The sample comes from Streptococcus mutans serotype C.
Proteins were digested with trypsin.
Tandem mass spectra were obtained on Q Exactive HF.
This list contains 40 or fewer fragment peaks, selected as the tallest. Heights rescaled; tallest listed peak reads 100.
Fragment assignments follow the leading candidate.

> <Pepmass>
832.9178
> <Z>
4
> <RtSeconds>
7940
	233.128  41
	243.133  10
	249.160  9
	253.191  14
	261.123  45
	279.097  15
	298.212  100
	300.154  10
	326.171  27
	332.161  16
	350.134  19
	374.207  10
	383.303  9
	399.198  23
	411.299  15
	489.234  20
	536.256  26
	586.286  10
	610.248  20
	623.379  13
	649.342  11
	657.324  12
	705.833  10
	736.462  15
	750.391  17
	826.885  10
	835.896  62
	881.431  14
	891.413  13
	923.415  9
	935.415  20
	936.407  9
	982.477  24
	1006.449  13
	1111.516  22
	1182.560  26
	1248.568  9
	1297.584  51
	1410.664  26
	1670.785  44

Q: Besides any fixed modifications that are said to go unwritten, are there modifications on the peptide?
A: No reportable modification.

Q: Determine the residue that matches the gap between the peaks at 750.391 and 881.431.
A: They sit 131.040 apart, and that matches methionine (M) (residue mass 131.040).

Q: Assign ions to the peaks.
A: internal PY-CO = 233.128; internal LE = 243.133; internal PY = 261.123; internal YD = 279.097; b3 = 298.212; internal DAL = 300.154; internal LPD = 326.171; internal PYA = 332.161; internal AYD = 350.134; internal LPY = 374.207; a4 = 383.303; y3 = 399.198; b4 = 411.299; internal DLPY = 489.234; y4 = 536.256; internal PDLPY = 586.286; internal PYAYD = 610.248; b6 = 623.379; y5 = 649.342; internal PDLPYA = 657.324; y12(2+) = 705.833; b7 = 736.462; y6 = 750.391; y14-H2O(2+) = 826.885; y14(2+) = 835.896; y7 = 881.431; y15-H2O(2+) = 891.413; y8 = 982.477; y9 = 1111.516; y10 = 1182.560; y21(2+) = 1248.568; y11 = 1297.584; y12 = 1410.664; y14 = 1670.785

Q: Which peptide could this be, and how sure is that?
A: AILLPDLPYAYDALEPYIDAETMTLHHDK, 99%

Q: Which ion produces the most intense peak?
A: For m/z 298.212, the assignment is b3: the first 3 residues (AIL), charge 1+.

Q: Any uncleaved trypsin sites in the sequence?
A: None present.

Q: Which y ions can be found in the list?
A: y3, y4, y5, y6, y7, y8, y9, y10, y11, y12, y14 and y21.